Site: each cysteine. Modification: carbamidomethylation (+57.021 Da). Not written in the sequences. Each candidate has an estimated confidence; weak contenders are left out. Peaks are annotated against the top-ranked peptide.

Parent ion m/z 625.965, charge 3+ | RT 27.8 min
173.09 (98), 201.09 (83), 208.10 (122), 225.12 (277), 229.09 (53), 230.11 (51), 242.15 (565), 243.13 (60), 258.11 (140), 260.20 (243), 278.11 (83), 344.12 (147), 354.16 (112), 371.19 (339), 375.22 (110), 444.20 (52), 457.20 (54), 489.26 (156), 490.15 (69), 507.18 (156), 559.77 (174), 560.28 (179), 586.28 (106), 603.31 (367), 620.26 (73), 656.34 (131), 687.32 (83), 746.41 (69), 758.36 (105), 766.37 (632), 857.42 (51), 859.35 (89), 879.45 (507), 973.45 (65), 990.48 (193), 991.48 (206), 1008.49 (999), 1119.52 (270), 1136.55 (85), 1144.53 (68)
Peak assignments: a2 (173.09); b2 (201.09); y3 (444.20); y5 (586.28); y6 (687.32); y7 (758.36); y8 (857.42); y11 (1144.53)
Ranking:
- AETGLLM[Oxidation]GTEVATAAHCK [90%]
Modified residues: oxidation on M7 | Elemental formula: C77H130N22O28S2 | Calculated monoisotopic mass: 1874.8866 Da | Share of listed intensity explained: 9% | Protein match: chorismate mutase (Fjoh_0514, A5FML3) | Residues: 79-96 | Protein's organism: Flavobacterium johnsoniae

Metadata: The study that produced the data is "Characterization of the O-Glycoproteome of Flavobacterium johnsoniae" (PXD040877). Sampled organism(s): Flavobacterium johnsoniae UW101. Sample details: strain: UW101; material: soluble fraction; extract: SDS-PAGE gel bands, trypsin digest. The digestion used trypsin. Spectra were acquired on Orbitrap Fusion Lumos.